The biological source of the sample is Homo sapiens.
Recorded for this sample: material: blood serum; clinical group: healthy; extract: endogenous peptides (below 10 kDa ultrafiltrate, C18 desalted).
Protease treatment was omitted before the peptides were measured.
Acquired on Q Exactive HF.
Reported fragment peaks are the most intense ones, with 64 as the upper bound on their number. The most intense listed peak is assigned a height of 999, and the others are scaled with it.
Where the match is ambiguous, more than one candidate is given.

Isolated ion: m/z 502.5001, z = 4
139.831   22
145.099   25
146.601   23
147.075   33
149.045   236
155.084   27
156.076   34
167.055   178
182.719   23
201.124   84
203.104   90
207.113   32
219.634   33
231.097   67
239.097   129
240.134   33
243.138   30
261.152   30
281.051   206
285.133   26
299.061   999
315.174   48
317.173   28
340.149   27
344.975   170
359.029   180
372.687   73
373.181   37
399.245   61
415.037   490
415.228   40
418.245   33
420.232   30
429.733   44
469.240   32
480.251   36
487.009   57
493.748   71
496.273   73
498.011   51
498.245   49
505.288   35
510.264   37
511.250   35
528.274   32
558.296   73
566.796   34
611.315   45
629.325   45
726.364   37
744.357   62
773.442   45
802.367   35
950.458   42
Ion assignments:
mz,ion
203.104,y_2-H2O
315.174,b_5²⁺
317.173,y_5²⁺
372.687,b_6²⁺
373.181,y_6-NH3²⁺
399.245,b_3
493.748,b_8²⁺
496.273,y_4
498.245,parent-NH3⁴⁺
511.250,y_9²⁺
611.315,b_5-H2O
629.325,b_5
726.364,b_6-H2O
744.357,b_6
950.458,y_8
Leading candidate: RNKTEDLEATSEHFKTT
Reliability: good
Monoisotopic mass: 2005.9705 Da | Cleavages seen: 7 of 16 | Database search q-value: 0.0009 | Taxon: Homo sapiens | Order not shown by the fragments: R1-K3, T4-E5, L7-E8, T10-E12, F14-T17